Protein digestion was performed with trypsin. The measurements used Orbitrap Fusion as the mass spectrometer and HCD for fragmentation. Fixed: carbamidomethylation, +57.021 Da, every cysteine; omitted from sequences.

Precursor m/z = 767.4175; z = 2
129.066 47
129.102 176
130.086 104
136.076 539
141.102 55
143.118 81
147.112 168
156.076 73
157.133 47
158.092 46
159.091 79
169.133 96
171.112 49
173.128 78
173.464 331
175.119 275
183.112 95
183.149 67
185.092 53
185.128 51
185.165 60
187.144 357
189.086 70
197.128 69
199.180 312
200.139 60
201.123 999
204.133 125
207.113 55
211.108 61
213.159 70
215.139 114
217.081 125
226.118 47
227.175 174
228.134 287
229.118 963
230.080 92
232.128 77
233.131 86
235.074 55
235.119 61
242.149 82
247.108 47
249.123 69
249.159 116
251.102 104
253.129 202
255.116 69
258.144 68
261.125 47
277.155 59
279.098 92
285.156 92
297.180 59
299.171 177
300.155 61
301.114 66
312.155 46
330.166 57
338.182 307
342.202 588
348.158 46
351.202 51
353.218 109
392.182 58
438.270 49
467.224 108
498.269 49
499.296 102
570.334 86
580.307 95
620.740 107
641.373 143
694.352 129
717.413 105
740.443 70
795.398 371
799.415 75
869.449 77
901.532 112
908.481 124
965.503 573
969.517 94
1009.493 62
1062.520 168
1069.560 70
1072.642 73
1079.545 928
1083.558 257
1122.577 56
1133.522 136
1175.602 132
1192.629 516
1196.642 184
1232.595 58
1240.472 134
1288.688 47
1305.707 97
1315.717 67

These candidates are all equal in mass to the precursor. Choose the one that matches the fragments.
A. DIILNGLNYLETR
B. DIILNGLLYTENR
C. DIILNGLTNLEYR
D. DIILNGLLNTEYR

C, sequence DIILNGLTNLEYR. Matched b and y ions stand at 9 for A, 9 for B, 14 for C and 12 for D.

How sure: confident
Matched peaks:
imm Y	136.076
int GL-CO	143.118
y1-NH3	158.092
int GL	171.112
y1	175.119
int LT-CO	187.144
int LT-H2O	197.128
int II-CO	199.180
int LN-CO	200.139
a2	201.123
b2-H2O	211.108
int LT	215.139
int II	227.175
int LN	228.134
b2	229.118
int LNG	285.156
y2	338.182
b3	342.202
y3	467.224
y4	580.307
y5	694.352
y6	795.398
y7	908.481
y8	965.503
y9-NH3	1062.520
y9	1079.545
y10-NH3	1175.602
y10	1192.629
b11	1196.642
y11-NH3	1288.688
y11	1305.707